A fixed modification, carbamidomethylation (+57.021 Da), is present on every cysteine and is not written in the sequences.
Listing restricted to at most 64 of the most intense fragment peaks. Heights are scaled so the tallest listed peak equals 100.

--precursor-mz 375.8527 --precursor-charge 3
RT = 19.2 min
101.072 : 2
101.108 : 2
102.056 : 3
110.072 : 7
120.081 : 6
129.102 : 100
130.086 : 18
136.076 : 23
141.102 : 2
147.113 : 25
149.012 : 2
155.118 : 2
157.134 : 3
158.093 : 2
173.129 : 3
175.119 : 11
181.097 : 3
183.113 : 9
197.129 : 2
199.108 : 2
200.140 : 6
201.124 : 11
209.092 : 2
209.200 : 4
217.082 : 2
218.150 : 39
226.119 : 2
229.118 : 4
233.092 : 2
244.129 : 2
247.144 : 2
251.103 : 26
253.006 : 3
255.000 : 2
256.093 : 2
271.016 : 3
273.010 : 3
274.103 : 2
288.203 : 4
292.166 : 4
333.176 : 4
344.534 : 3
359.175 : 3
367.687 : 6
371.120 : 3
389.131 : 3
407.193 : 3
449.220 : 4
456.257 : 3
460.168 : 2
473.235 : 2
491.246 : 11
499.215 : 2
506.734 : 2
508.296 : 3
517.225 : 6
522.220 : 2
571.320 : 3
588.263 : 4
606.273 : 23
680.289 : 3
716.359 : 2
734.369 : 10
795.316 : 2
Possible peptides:
1) LDYKDGTDAK - 0.99
Modified residues: none | Precursor mass error: +1.2 ppm | Neutral mass: 1124.536 Da
Fragment ions:
101.072 : 2 <?>
101.108 : 2 <K immonium>
102.056 : 3 <?>
110.072 : 7 <?>
120.081 : 6 <?>
129.102 : 100 <y1-H2O>
130.086 : 18 <y1-NH3>
136.076 : 23 <Y immonium>
141.102 : 2 <?>
147.113 : 25 <y1>
149.012 : 2 <?>
155.118 : 2 <?>
157.134 : 3 <?>
158.093 : 2 <?>
173.129 : 3 <?>
175.119 : 11 <?>
181.097 : 3 <?>
183.113 : 9 <?>
197.129 : 2 <?>
199.108 : 2 <?>
200.140 : 6 <y2-H2O>
201.124 : 11 <a2>
209.092 : 2 <?>
209.200 : 4 <?>
217.082 : 2 <TD internal>
218.150 : 39 <y2>
226.119 : 2 <?>
229.118 : 4 <b2>
233.092 : 2 <?>
244.129 : 2 <KD internal>
247.144 : 2 <?>
251.103 : 26 <?>
253.006 : 3 <?>
255.000 : 2 <?>
256.093 : 2 <DGT-H2O internal>
271.016 : 3 <?>
273.010 : 3 <?>
274.103 : 2 <DGT internal>
288.203 : 4 <?>
292.166 : 4 <YK internal>
333.176 : 4 <y3>
344.534 : 3 <?>
359.175 : 3 <y7-NH3^2>
367.687 : 6 <y7^2>
371.120 : 3 <?>
389.131 : 3 <DGTD internal>
407.193 : 3 <DYK internal>
449.220 : 4 <y8^2>
456.257 : 3 <?>
460.168 : 2 <?>
473.235 : 2 <y5-H2O>
491.246 : 11 <y5>
499.215 : 2 <?>
506.734 : 2 <y9^2>
508.296 : 3 <?>
517.225 : 6 <?>
522.220 : 2 <DYKD internal>
571.320 : 3 <?>
588.263 : 4 <y6-H2O>
606.273 : 23 <y6>
680.289 : 3 <?>
716.359 : 2 <y7-H2O>
734.369 : 10 <y7>
795.316 : 2 <?>

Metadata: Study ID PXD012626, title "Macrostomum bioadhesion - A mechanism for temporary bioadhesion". Derived from Macrostomum lignano. Recorded for this sample: strain: DV1. Digest: trypsin. Mass spectrometer Q Exactive, fragmentation HCD.